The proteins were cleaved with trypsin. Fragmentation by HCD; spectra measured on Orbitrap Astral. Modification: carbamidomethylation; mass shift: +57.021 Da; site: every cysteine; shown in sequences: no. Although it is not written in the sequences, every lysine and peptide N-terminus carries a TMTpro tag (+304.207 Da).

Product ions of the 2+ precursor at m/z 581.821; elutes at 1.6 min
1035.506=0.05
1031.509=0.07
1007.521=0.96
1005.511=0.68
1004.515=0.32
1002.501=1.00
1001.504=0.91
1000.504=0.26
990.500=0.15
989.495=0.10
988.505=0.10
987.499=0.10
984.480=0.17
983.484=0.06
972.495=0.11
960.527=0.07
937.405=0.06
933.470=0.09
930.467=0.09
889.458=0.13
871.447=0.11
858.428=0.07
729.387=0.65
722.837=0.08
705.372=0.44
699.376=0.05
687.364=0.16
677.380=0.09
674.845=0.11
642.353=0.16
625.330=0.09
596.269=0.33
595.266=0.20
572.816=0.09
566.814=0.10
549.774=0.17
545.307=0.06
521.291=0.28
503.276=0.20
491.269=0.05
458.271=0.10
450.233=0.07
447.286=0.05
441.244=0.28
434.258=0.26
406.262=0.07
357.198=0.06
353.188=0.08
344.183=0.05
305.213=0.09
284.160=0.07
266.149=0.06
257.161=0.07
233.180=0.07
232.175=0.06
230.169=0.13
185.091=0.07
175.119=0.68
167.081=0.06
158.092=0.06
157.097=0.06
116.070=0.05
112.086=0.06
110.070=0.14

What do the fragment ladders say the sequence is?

Precursor (2+) at m/z 581.821: neutral mass 1161.627 Da.

y ladder as read from the C-terminus, with water plus a proton (19.018) as the base:
y1 175.119: +156.101 = R
y ion 458.271: +283.152 = maybe P + W; order not shown
y ion 545.307: +87.036 = S
y ion 642.353: +97.046 = P
y ion 729.387: +87.034 = S
From the last y ion to the intact peptide (MH+): 433.25 = E with the terminal +304.21

Reading the b ions from the N-terminus, with a proton (1.007) as the start:
b1 434.258: +433.251 = E with the terminal +304.21
b2 521.291: +87.033 = S
b4 705.372: +184.081 = maybe P + S; order not shown
b6 889.458: +184.086 = maybe P + S; order not shown
Going from the last b ion to the whole peptide (MH+ minus water): 255.17 = maybe R + V; order not shown

The complement of y 175.119 lies 99.07 from b 889.458: V

So far the sequence reads ESPS{184.086}VR, with masses in place of the unread parts.

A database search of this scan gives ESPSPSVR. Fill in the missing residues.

184.086 = PS (calculated 184.085)
The whole peptide comes to 1161.631 Da, against 1161.627 measured.

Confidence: almost certain
Peak annotations: 175.12 [y1] | 729.39 [y7] | 705.37 [b4] | 441.24 [y4-NH3] | 521.29 [b2] | 434.26 [b1] | 503.28 [b2-H2O] | 642.35 [y6] | 687.36 [b4-H2O] | 889.46 [b6] | 871.45 [b6-H2O] | 458.27 [y4] | 305.21 [tag ion] | 625.33 [y6-NH3] | 677.38 [a4] | 572.82 [precursor-H2O++] | 257.16 [y2-NH3] | 284.16 [int. PSV] | 406.26 [a1] | 158.09 [y1-NH3] | 266.15 [int. PSV-H2O] | 112.09 [imm. R-NH3] | 545.31 [y5]